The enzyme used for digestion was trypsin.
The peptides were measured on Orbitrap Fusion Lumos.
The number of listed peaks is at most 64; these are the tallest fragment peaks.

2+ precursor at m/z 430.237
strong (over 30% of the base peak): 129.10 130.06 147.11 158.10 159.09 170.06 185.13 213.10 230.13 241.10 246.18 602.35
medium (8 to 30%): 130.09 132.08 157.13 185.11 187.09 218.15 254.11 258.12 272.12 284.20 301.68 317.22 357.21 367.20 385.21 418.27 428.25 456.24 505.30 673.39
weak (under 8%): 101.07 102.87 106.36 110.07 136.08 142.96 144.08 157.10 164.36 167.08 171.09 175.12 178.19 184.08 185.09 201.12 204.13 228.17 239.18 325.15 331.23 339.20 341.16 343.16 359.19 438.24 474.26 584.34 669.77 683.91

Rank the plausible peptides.
WAPSSLAK (confident, 99%)

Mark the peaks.
  147.11 y1
  218.15 y2
  331.23 y3
  418.27 y4
  505.30 y5
  602.35 y6
  301.68 y6^2
  673.39 y7
  258.12 b2
  129.10 y1-H2O
  130.09 y1-NH3
  201.12 y2-NH3
  584.34 y6-H2O
  230.13 a2
  254.11 internal PSS-H2O
  272.12 internal PSS
  343.16 internal APSS
  359.19 internal SSLA
  385.21 internal PSSL
  456.24 internal PSSLA
  159.09 imm W

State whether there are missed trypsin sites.
It has none.

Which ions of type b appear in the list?
b2.

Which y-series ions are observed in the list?
y1, y2, y3, y4, y5, y6 and y7.